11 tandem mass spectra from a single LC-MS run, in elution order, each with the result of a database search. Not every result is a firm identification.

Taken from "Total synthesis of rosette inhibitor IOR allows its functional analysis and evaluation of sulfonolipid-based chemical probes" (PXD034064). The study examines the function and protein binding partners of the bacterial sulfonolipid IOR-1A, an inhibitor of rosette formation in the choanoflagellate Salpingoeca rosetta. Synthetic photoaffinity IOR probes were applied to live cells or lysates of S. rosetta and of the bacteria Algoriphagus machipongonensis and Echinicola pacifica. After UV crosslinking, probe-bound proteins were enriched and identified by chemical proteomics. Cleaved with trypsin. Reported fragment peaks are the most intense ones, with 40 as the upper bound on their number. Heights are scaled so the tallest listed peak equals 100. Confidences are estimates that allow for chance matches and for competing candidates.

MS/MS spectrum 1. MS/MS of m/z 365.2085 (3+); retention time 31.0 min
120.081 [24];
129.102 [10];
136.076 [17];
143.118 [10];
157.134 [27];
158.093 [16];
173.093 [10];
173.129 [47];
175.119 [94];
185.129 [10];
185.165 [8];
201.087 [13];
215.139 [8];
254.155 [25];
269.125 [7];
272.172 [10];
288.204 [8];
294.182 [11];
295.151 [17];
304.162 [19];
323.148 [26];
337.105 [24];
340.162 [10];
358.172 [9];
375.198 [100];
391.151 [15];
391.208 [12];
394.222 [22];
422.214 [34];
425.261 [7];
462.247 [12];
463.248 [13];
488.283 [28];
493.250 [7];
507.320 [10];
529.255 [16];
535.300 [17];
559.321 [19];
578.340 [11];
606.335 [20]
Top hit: GGAHVIAIAER, 0.99
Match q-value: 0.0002
From protein: Glutamate dehydrogenase (PTSG_06449, F2UFU4)
Residues the ladder does not order: G1-H4
Fragment assignments:
m/z 175.119: y1
m/z 304.162: y2
m/z 375.198: y3
m/z 488.283: y4
m/z 559.321: y5
m/z 323.148: b4
m/z 422.214: b5
m/z 535.300: b6
m/z 606.335: b7
m/z 358.172: y3-NH3
m/z 158.093: a3
m/z 295.151: a4
m/z 394.222: a5
m/z 578.340: a7
m/z 157.134: int. IA-CO
m/z 173.093: int. AE-CO
m/z 185.129: int. IA
m/z 201.087: int. AE

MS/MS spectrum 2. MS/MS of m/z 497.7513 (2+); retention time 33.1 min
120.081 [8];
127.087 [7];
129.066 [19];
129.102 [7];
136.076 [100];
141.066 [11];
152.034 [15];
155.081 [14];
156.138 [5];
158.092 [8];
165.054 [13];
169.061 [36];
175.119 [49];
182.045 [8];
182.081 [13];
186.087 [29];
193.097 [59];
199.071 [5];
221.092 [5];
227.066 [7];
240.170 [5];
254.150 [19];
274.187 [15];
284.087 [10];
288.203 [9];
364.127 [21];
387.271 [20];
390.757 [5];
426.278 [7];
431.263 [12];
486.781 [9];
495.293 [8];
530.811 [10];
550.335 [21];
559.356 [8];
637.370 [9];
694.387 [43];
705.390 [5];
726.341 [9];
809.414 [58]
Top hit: GQDGSYLVR, 0.99
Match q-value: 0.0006
From protein: protein-tyrosine-phosphatase (PTSG_00947, F2TXY6)
Residues the ladder does not order: G1-Q2
Fragment assignments:
m/z 175.119: y1
m/z 274.187: y2
m/z 387.271: y3
m/z 550.335: y4
m/z 637.370: y5
m/z 694.387: y6
m/z 809.414: y7
m/z 186.087: b2
m/z 169.061: b2-NH3
m/z 284.087: b3-NH3
m/z 158.092: a2
m/z 136.076: imm(Y)

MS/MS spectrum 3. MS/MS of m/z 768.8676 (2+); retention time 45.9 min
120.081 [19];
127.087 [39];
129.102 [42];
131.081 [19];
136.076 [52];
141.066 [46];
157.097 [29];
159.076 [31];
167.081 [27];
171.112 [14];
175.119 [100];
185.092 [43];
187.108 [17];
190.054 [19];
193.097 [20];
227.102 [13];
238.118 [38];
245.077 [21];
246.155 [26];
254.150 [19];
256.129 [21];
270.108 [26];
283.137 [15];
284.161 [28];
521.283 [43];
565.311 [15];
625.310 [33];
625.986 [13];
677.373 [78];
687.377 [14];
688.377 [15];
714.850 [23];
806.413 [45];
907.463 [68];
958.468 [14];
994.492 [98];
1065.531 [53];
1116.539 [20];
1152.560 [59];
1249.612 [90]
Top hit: GTEPSASTEGVFQAR, 0.99
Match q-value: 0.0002
From protein: GDP-fucose pyrophosphorylase domain-containing protein (PTSG_06236, F2UCB9)
Residues the ladder does not order: G1-T2, G10-V11, F12-Q13
Fragment assignments:
m/z 175.119: y1
m/z 246.155: y2
m/z 521.283: y4
m/z 677.373: y6
m/z 806.413: y7
m/z 907.463: y8
m/z 994.492: y9
m/z 1065.531: y10
m/z 1152.560: y11
m/z 1249.612: y12
m/z 625.310: y12^2
m/z 159.076: b2
m/z 141.066: b2-H2O
m/z 270.108: b3-H2O
m/z 131.081: a2
m/z 129.102: int. GV-CO
m/z 157.097: int. GV
m/z 167.081: int. PS-H2O
m/z 185.092: int. PS
m/z 227.102: int. EP
m/z 238.118: int. PSA-H2O
m/z 256.129: int. PSA
m/z 120.081: imm(F)

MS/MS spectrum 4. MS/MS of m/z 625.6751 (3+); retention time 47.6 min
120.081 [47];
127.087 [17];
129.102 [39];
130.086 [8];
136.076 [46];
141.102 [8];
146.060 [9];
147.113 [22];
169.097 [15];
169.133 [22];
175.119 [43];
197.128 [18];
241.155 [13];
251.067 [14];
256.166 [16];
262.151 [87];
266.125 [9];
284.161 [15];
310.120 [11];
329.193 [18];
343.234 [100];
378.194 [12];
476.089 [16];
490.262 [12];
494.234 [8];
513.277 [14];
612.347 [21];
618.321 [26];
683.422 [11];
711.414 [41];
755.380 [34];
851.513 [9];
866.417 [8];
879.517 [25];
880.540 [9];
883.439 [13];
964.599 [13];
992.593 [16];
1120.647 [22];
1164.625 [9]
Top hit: LRNEVVPALQHQLDSR, 0.99
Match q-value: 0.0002
From protein: Uncharacterized protein (PTSG_11553, F2TVP2)
Residues the ladder does not order: L1-E4, P7-L9, L13-D14
Fragment assignments:
m/z 175.119: y1
m/z 262.151: y2
m/z 490.262: y4
m/z 618.321: y5
m/z 755.380: y6
m/z 378.194: y6^2
m/z 883.439: y7
m/z 513.277: b4
m/z 612.347: b5
m/z 711.414: b6
m/z 992.593: b9
m/z 1120.647: b10
m/z 866.417: y7-NH3
m/z 127.087: b2-NH3^2
m/z 683.422: a6
m/z 964.599: a9
m/z 141.102: int. PA-CO
m/z 169.097: int. PA
m/z 169.133: int. VP-CO
m/z 197.128: int. VP
m/z 266.125: int. QH
m/z 494.234: int. HQLD

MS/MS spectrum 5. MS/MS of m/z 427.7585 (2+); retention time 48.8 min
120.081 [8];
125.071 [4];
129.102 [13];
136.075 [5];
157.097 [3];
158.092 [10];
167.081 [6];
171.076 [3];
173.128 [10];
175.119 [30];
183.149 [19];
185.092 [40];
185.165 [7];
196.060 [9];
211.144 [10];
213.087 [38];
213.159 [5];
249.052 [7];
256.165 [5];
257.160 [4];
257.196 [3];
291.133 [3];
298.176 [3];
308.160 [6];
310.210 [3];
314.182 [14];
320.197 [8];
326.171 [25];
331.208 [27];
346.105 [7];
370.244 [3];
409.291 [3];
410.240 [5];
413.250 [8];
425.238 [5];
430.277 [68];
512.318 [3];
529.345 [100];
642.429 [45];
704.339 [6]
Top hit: DPIVVGVR, 0.99
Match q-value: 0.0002
From protein: Eukaryotic translation initiation factor 5B (PTSG_02481, F2U2B6)
Residues the ladder does not order: G6-V7
Fragment assignments:
m/z 175.119: y1
m/z 331.208: y3
m/z 430.277: y4
m/z 529.345: y5
m/z 642.429: y6
m/z 370.244: y7^2
m/z 213.087: b2
m/z 326.171: b3
m/z 425.238: b4
m/z 158.092: y1-NH3
m/z 257.160: y2-NH3
m/z 314.182: y3-NH3
m/z 413.250: y4-NH3
m/z 512.318: y5-NH3
m/z 308.160: b3-H2O
m/z 185.092: a2
m/z 298.176: a3
m/z 129.102: int. VG-CO
m/z 157.097: int. VG
m/z 183.149: int. PI-CO
m/z 185.165: int. IV-CO
m/z 211.144: int. PI
m/z 213.159: int. IV
m/z 256.165: int. VVG
m/z 310.210: int. PIV

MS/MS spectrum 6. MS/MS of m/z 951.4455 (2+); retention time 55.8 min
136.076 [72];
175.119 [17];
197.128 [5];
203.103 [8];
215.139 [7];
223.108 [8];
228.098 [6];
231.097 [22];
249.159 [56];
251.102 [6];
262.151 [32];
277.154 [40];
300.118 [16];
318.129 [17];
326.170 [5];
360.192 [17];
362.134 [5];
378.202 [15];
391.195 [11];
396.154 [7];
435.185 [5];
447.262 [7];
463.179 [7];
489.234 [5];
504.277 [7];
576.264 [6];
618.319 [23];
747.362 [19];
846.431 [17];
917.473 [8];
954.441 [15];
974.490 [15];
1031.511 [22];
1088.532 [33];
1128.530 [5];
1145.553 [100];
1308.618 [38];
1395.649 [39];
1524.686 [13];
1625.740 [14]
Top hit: YLTESYGGGGAVENLESR, 0.99
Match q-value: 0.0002
From protein: Myosin (PTSG_02918, F2U3Q4)
Residues the ladder does not order: Y1-L2
Fragment assignments:
m/z 175.119: y1
m/z 262.151: y2
m/z 391.195: y3
m/z 504.277: y4
m/z 618.319: y5
m/z 747.362: y6
m/z 846.431: y7
m/z 917.473: y8
m/z 974.490: y9
m/z 1031.511: y10
m/z 1088.532: y11
m/z 1145.553: y12
m/z 1308.618: y13
m/z 1395.649: y14
m/z 1524.686: y15
m/z 1625.740: y16
m/z 277.154: b2
m/z 378.202: b3
m/z 1128.530: y12-NH3
m/z 360.192: b3-H2O
m/z 489.234: b4-H2O
m/z 576.264: b5-H2O
m/z 249.159: a2
m/z 197.128: int. LT-H2O
m/z 203.103: int. TE-CO
m/z 215.139: int. LT
m/z 223.108: int. SY-CO
m/z 231.097: int. TE
m/z 251.102: int. SY
m/z 300.118: int. TES-H2O
m/z 318.129: int. TES
m/z 136.076: imm(Y)

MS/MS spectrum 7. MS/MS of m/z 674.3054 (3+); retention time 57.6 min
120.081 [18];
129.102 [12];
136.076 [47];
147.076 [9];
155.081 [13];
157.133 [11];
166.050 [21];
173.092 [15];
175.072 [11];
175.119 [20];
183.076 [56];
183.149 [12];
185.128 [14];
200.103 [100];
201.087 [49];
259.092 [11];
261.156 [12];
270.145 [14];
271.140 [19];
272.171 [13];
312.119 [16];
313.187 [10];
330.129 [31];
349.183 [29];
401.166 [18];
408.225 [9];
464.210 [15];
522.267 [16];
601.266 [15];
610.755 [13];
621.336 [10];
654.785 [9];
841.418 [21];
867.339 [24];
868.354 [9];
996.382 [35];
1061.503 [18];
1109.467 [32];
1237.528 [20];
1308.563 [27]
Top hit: AQAEEALAQLECYHDSSR, 0.90
From protein: leucine--tRNA ligase (PTSG_10153, F2UQG4)
Fragment assignments:
m/z 175.119: y1
m/z 349.183: y3
m/z 464.210: y4
m/z 601.266: y5
m/z 867.339: y7
m/z 996.382: y8
m/z 1109.467: y9
m/z 1237.528: y10
m/z 1308.563: y11
m/z 654.785: y11^2
m/z 200.103: b2
m/z 271.140: b3
m/z 610.755: y10-NH3^2
m/z 183.076: b2-NH3
m/z 147.076: int. SS-CO
m/z 157.133: int. AL-CO
m/z 173.092: int. AE-CO
m/z 175.072: int. SS
m/z 185.128: int. AL
m/z 201.087: int. AE
m/z 259.092: int. EE
m/z 312.119: int. AEE-H2O
m/z 313.187: int. LAQ
m/z 330.129: int. AEE
m/z 401.166: int. AEEA
m/z 136.076: imm(Y)

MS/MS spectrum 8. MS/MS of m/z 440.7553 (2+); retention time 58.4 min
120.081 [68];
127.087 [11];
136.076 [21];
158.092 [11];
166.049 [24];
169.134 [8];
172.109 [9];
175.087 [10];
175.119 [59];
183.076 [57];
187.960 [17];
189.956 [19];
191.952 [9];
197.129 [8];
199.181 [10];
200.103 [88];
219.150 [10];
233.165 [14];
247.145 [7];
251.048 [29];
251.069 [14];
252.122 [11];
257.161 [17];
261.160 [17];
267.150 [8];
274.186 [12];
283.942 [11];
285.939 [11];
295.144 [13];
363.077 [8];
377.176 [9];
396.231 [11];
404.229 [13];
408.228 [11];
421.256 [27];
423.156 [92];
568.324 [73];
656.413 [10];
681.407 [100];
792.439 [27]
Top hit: AQIFFVR, 0.50; alternatively AQLFFVR, 0.50
Fragment assignments under the best match:
m/z 175.119: y1
m/z 274.186: y2
m/z 421.256: y3
m/z 568.324: y4
m/z 681.407: y5
m/z 200.103: b2
m/z 158.092: y1-NH3
m/z 257.161: y2-NH3
m/z 404.229: y3-NH3
m/z 792.439: y6-NH3
m/z 183.076: b2-NH3
m/z 172.109: a2
m/z 219.150: int. FV-CO
m/z 233.165: int. IF-CO
m/z 247.145: int. FV
m/z 261.160: int. IF
m/z 267.150: int. FF-CO
m/z 295.144: int. FF
m/z 408.228: int. IFF
m/z 120.081: imm(F)

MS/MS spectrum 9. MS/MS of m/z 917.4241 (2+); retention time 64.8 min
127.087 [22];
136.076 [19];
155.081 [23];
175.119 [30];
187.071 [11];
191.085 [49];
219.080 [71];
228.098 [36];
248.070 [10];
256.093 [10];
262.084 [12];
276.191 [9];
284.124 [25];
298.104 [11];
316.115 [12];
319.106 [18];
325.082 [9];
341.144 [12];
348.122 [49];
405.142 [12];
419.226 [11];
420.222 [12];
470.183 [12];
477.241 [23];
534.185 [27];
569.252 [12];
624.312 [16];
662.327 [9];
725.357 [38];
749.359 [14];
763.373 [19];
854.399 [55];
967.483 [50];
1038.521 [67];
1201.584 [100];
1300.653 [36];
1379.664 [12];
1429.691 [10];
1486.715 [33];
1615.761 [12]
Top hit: M[Oxidation]AEGEVYAIETFGSTGR, 0.99
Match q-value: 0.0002
From protein: Methionine aminopeptidase 2 (PTSG_10033, F2UPB3)
Residues the ladder does not order: M1-A2, S14-G16
Fragment assignments:
m/z 175.119: y1
m/z 420.222: y4
m/z 477.241: y5
m/z 624.312: y6
m/z 725.357: y7
m/z 854.399: y8
m/z 967.483: y9
m/z 1038.521: y10
m/z 1201.584: y11
m/z 1300.653: y12
m/z 1429.691: y13
m/z 1486.715: y14
m/z 1615.761: y15
m/z 219.080: b2
m/z 348.122: b3
m/z 405.142: b4
m/z 534.185: b5
m/z 155.081: b2-CH4SO
m/z 284.124: b3-CH4SO
m/z 341.144: b4-CH4SO
m/z 569.252: b6-CH4SO
m/z 191.085: a2
m/z 187.071: int. EG
m/z 298.104: int. EGE-H2O
m/z 316.115: int. EGE
m/z 136.076: imm(Y)

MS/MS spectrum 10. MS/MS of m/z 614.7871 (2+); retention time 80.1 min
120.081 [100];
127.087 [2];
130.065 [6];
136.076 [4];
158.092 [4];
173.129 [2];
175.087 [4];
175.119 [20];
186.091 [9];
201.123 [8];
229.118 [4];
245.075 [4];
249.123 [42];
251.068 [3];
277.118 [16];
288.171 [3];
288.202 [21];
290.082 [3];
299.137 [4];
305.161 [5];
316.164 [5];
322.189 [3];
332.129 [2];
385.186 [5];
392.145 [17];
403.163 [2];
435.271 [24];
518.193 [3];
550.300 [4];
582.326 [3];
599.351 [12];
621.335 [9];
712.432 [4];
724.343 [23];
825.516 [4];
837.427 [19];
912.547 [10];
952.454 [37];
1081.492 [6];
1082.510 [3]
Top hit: FEDLCADLFR, 0.90
Fragment assignments:
m/z 175.119: y1
m/z 322.189: y2
m/z 435.271: y3
m/z 550.300: y4
m/z 621.335: y5
m/z 724.343: y6
m/z 837.427: y7
m/z 952.454: y8
m/z 1081.492: y9
m/z 277.118: b2
m/z 392.145: b3
m/z 158.092: y1-NH3
m/z 305.161: y2-NH3
m/z 249.123: a2
m/z 201.123: int. DL-CO
m/z 229.118: int. DL
m/z 245.075: int. ED
m/z 290.082: int. CAD
m/z 332.129: int. DLC
m/z 403.163: int. DLCA
m/z 120.081: imm(F)

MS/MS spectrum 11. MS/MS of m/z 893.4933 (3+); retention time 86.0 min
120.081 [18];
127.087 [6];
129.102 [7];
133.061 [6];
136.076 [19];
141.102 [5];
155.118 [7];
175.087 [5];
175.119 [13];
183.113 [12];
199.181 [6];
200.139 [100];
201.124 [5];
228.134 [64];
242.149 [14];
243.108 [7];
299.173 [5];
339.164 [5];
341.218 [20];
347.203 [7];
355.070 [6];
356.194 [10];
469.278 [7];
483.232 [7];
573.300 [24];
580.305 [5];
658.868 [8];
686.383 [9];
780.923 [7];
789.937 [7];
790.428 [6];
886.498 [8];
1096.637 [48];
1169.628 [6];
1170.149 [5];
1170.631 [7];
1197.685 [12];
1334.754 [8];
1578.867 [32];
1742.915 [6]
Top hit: NIIAGLQNLYPFHTPITVIPEATR, 0.99
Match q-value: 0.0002
From protein: Uncharacterized protein (PTSG_08603, F2UK56)
Residues the ladder does not order: N1-I2, A4-G5, L6-Y10, P11-F12, H13-T14, P15-I16, T17-V18, P20-E21, A22-T23
Fragment assignments:
m/z 175.119: y1
m/z 347.203: y3
m/z 573.300: y5
m/z 686.383: y6
m/z 886.498: y8
m/z 1096.637: y10
m/z 1334.754: y12
m/z 1578.867: y14
m/z 789.937: y14^2
m/z 1169.628: y21^2
m/z 228.134: b2
m/z 341.218: b3
m/z 469.278: b5
m/z 658.868: y12-H2O^2
m/z 780.923: y14-H2O^2
m/z 200.139: a2
m/z 183.113: int. TV-H2O
m/z 201.124: int. TV
m/z 242.149: int. LQ
m/z 243.108: int. QN
m/z 299.173: int. GLQ
m/z 356.194: int. LQN
m/z 483.232: int. PFHT
m/z 120.081: imm(F)
m/z 136.076: imm(Y)